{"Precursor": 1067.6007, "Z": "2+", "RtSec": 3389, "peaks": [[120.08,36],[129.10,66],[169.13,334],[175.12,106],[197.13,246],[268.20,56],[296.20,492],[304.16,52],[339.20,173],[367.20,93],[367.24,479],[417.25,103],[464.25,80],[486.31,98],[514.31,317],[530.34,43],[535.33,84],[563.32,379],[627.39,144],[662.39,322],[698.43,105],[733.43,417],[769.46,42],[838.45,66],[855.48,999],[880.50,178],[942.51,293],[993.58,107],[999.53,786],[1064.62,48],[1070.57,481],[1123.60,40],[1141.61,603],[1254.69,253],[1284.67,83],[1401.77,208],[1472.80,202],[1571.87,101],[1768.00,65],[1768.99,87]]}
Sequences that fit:
  [-17.0265]-QAAIPVVAFIAAGSPPMILER | confident, 99%
Mods: cyclisation to pyroglutamate on the N-terminus; Theoretical neutral mass: 2133.1656 Da; Backbone bonds with an ion: 15 of 20; Protein's organism: Methanococcus maripaludis; Precursor neutral mass: 2133.187 Da; Residues whose order the peaks leave open: Q1-I4, P15-M17
Peaks accounted for: 175.12 is y1, 304.16 is y2, 417.25 is y3, 530.34 is y4, 855.48 is y7, 942.51 is y8, 999.53 is y9, 1070.57 is y10, 1141.61 is y11, 1254.69 is y12, 1401.77 is y13, 1472.80 is y14, 1571.87 is y15, 1768.00 is y17, 367.20 is b4, 464.25 is b5, 563.32 is b6, 662.39 is b7, 733.43 is b8, 880.50 is b9, 993.58 is b10, 1064.62 is b11, 838.45 is y7-NH3, 1123.60 is y11-H2O, 339.20 is a4, 535.33 is a6, 169.13 is PV-CO internal, 197.13 is PV internal, 296.20 is PVV internal, 514.31 is PVVAF internal, 627.39 is PVVAFI internal, 120.08 is immonium F

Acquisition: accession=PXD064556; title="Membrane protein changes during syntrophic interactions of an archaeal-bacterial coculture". Organisms in this study: Nitratidesulfovibrio vulgaris str. Hildenborough and Methanococcus maripaludis S2. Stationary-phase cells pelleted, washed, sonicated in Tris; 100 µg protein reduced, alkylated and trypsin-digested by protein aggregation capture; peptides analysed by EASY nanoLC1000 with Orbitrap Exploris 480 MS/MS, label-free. The sample: material: whole cells; medium: CCMA medium, anaerobic, 37 °C; time: stationary phase. Enzyme: trypsin. The spectra come from Orbitrap Exploris 480, and fragmentation was by HCD.